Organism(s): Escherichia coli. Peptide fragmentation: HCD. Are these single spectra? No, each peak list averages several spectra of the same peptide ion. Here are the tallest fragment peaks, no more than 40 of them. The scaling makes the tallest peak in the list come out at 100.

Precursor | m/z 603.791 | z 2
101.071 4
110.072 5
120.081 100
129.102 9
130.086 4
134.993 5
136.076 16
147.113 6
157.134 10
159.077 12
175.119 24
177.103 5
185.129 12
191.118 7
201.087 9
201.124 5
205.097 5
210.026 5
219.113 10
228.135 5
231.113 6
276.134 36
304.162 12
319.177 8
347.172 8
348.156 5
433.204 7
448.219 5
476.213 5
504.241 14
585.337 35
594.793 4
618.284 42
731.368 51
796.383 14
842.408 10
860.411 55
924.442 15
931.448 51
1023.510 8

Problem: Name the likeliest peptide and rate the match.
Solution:
  AGFAELNAEER: 99%

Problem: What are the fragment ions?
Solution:
101.071 → a2
120.081 → imm. F
175.119 → y1
177.103 → GF-CO internal
191.118 → FA-CO internal
201.087 → AE internal
205.097 → GF internal
219.113 → FA internal
228.135 → LN internal
276.134 → b3
304.162 → y2
319.177 → a4
347.172 → b4
348.156 → FAE internal
433.204 → y3
448.219 → a5
476.213 → b5
504.241 → y4
618.284 → y5
731.368 → y6
842.408 → y7-H2O
860.411 → y7
931.448 → y8

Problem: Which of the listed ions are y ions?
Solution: y1, y2, y3, y4, y5, y6, y7 and y8.

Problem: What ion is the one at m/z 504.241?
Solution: Assignment for m/z 504.241: y4, i.e. the last 4 residues (AEER), charge 1+.

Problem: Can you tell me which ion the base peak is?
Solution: That peak, m/z 120.081, is imm. F: the immonium ion of phenylalanine.

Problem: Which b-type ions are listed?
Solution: b3, b4 and b5.